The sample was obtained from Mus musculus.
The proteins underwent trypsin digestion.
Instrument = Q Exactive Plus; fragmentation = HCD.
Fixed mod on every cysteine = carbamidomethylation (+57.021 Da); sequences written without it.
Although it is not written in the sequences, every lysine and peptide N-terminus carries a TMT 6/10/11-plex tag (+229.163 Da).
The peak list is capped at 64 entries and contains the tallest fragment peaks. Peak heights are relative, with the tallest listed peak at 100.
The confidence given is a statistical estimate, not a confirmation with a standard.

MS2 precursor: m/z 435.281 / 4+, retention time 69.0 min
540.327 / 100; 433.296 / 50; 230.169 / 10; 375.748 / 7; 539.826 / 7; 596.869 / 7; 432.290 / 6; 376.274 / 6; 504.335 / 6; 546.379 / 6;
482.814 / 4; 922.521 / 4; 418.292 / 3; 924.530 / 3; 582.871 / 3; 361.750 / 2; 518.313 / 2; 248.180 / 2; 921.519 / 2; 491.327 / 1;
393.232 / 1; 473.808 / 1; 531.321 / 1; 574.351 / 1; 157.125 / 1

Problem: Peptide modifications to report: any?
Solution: No, nothing to report.

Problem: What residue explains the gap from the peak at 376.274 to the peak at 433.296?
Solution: Spacing 57.022 -> glycine (G), residue mass 57.021.

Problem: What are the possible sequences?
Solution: YKITDIIGK
Probability correct: 0.99

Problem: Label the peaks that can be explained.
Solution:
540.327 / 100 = b5++; 433.296 / 50 = y2; 230.169 / 10 = tag ion; 375.748 / 7 = b2++; 539.826 / 7 = ?; 596.869 / 7 = b6++; 432.290 / 6 = b3++; 376.274 / 6 = y1; 504.335 / 6 = ?; 546.379 / 6 = y3;
482.814 / 4 = b4++; 922.521 / 4 = ?; 418.292 / 3 = ?; 924.530 / 3 = ?; 582.871 / 3 = ?; 361.750 / 2 = ?; 518.313 / 2 = ?; 248.180 / 2 = ?; 921.519 / 2 = ?; 491.327 / 1 = ?;
393.232 / 1 = b1; 473.808 / 1 = b4-H2O++; 531.321 / 1 = b5-H2O++; 574.351 / 1 = ?; 157.125 / 1 = ?

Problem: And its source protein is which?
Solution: Acetyl-CoA carboxylase 1 (Acaca, Q5SWU9), residues 1779 to 1787.